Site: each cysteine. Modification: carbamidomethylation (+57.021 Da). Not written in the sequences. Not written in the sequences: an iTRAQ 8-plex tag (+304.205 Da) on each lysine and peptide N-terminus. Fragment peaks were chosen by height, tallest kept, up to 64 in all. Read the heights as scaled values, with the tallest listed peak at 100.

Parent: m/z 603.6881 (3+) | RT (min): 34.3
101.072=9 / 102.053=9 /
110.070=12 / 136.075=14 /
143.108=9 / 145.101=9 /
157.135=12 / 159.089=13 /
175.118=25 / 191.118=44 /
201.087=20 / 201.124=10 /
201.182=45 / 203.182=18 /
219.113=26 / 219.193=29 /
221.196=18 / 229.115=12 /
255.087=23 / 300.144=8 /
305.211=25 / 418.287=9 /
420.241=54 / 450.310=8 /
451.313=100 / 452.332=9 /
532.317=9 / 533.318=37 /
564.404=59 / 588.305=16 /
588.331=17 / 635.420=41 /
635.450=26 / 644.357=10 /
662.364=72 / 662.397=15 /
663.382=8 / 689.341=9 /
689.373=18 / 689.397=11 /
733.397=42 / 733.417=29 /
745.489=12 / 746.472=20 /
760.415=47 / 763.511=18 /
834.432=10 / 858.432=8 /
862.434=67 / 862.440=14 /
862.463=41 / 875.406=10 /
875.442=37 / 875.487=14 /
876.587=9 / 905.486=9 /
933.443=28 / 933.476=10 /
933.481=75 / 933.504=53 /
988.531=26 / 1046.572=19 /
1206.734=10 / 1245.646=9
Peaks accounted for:
451.313,y1 +K
564.404,y2 +L
635.450,y3 +A
763.511,y4 +Q
876.587,y5 +L
420.241,b1 +D
533.318,b2 +L
662.364,b3 +E
733.397,b4 +A
862.440,b5 +E
933.481,b6 +A
1046.572,b7 +L
1245.646,b9 +QA
745.489,y4-H2O
746.472,y4-NH3
644.357,b3-H2O
905.486,a6
101.072,immonium Q
305.211,cleaved tag
Call: DLEAEALQALK
Match confidence: near certain
Molecular formula: C66[13C]14H137N19[15N]2O25 | Monoisotopic mass: 1808.0505 Da | Precursor error: -4.4 ppm | Share of listed intensity explained: 40% | Bonds covered: 10 of 10 | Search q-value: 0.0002 | Residues whose order the peaks leave open: none

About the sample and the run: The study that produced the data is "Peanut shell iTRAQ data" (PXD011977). The sample comes from Arachis hypogaea. Conditions of this sample: run type: fraction series; material: shell; extract: high-pH reversed-phase peptide fraction; itraq channels: mixed treatment conditions. Protease used: trypsin. MS used: TripleTOF 5600.